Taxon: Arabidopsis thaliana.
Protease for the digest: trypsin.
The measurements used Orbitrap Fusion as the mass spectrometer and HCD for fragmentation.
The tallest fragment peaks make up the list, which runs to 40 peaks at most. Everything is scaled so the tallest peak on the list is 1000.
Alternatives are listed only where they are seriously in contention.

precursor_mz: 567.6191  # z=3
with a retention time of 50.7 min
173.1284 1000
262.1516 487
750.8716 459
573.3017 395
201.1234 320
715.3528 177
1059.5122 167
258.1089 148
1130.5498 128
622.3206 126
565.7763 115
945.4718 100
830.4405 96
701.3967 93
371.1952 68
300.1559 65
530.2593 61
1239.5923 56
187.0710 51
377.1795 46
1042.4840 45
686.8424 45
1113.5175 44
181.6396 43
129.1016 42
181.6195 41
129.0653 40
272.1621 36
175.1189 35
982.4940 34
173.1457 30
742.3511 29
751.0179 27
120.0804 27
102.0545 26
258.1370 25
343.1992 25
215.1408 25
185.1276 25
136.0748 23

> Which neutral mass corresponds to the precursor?
1699.835 Da, from (m/z − 1.00728) × 3.

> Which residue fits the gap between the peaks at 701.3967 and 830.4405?
The residue matching the gap of 129.0438 is glutamate (E), residue mass 129.0426.

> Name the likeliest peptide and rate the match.
SLAGELANDEKPVDSR
Chance of being right: 0.99

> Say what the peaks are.
173.1284,a2
262.1516,y2
750.8716,y14²⁺
573.3017,y5
201.1234,b2
715.3528,y13²⁺
1059.5122,y9
258.1089,internal-AGE
1130.5498,y10
622.3206,y11²⁺
565.7763,y10²⁺
945.4718,y8
830.4405,y7
701.3967,y6
371.1952,internal-LAGE
300.1559,internal-GEL
530.2593,y9²⁺
187.0710,internal-GE
377.1795,y3
1042.4840,y9-NH3
686.8424,y12²⁺
1113.5175,y10-NH3
129.0653,internal-AG
272.1621,b3
175.1189,y1
742.3511,y14-NH3²⁺
102.0545,imm. E
185.1276,internal-LA

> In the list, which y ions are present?
y1, y2, y3, y5, y6, y7, y8, y9, y10, y11, y12, y13 and y14.